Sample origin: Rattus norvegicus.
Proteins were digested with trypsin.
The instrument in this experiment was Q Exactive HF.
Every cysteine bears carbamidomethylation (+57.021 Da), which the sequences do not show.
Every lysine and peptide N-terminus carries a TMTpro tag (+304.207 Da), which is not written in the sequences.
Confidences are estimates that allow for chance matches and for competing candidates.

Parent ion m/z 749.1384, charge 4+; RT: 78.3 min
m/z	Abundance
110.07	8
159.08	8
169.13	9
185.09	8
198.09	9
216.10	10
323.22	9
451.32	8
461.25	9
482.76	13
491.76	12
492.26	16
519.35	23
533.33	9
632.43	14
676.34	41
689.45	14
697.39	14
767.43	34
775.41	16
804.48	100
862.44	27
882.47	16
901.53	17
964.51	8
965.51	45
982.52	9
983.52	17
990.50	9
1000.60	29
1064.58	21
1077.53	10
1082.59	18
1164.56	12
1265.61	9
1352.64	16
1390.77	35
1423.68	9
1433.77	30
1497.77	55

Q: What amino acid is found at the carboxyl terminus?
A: Arginine (R).

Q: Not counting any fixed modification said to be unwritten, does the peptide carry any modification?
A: No, nothing to report.

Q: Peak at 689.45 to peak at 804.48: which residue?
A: The match is aspartate (D): gap 115.03, residue mass 115.03.

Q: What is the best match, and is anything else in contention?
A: TLLGDPVPSLSDAASTSSQSVSQSQAR, probability 99%

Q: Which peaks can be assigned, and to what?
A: 159.08 [int AS], 185.09 [int PS], 198.09 [int SQ-H2O], 216.10 [int SQ], 461.25 [y4], 519.35 [b2], 632.43 [b3], 676.34 [y6], 689.45 [b4], 775.41 [y7], 804.48 [b5], 862.44 [y8], 901.53 [b6], 990.50 [y9], 1000.60 [b7], 1077.53 [y10], 1164.56 [y11], 1265.61 [y12], 1352.64 [y13], 1423.68 [y14]

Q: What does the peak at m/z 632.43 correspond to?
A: The signal at m/z 632.43 is annotated b3: the first 3 residues (TLL), charge 1+.